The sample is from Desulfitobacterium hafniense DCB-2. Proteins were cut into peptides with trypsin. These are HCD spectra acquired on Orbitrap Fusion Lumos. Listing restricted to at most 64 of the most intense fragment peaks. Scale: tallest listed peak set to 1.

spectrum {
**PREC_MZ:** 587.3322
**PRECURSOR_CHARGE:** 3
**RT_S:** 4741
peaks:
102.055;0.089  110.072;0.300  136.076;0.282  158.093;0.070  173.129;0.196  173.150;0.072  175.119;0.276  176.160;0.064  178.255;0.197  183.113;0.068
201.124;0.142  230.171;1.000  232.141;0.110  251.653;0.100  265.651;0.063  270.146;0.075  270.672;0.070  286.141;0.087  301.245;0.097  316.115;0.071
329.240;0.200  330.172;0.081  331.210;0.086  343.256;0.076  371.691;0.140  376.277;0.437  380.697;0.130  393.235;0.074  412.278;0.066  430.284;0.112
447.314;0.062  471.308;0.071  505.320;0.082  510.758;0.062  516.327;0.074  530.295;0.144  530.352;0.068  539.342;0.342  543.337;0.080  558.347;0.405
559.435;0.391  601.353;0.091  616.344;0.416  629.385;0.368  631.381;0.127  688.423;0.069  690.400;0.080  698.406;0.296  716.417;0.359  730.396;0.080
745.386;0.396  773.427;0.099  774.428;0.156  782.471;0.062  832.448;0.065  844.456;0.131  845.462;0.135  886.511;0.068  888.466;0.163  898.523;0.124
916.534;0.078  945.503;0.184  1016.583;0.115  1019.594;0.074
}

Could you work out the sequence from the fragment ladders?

The precursor's neutral mass is 1758.975 Da, given m/z 587.3322 and charge 3+.

y series, C-terminal residue first, counted from water plus a proton (19.018):
y1 175.119: +156.101 = R
y2 232.141: +57.022 = G
y3 331.210: +99.069 = V
y ion 616.344: +285.134 = a mass that would fit E + R, or V + W
y ion 745.386: +129.042 = E
y ion 844.456: +99.070 = V
y ion 945.503: +101.047 = T
MH+ - last y ion: 814.48 = residues not identified by this step

With a proton (1.007) as the starting point, the b ladder from the N-terminus reads:
b1 329.240: +328.233 = V with the terminal +229.16
b2 430.284: +101.044 = T
b3 558.347: +128.063 = Q
b4 629.385: +71.038 = A
b5 716.417: +87.032 = S
b7 916.534: +200.117 = a mass that would fit L/I + S, or T + V

The complement of y 945.503 lies 99.07 from b 716.417: V

Together the steps give (+229.16)-VTQASVTVE[285.134]VGR, with each open stretch written as its mass.

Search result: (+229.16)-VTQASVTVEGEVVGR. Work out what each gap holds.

GEV weighs 285.132, for the gap of 285.134.
Calculated mass 1758.968 Da; observed 1758.975 Da.

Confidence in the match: almost certain, 99%
Assignments: 102.055 [imm. E] | 158.093 [y(1)-NH3] | 175.119 [y(1)] | 230.171 [intact tag] | 232.141 [y(2)] | 286.141 [int VEG] | 301.245 [a(1)] | 316.115 [int EGE] | 329.240 [b(1)] | 331.210 [y(3)] | 412.278 [b(2)-H2O] | 430.284 [b(2)] | 530.352 [a(3)] | 558.347 [b(3)] | 616.344 [y(6)] | 629.385 [b(4)] | 688.423 [a(5)] | 698.406 [b(5)-H2O] | 716.417 [b(5)] | 745.386 [y(7)] | 844.456 [y(8)] | 845.462 [y(8) 13C] | 898.523 [b(7)-H2O] | 916.534 [b(7)] | 945.503 [y(9)]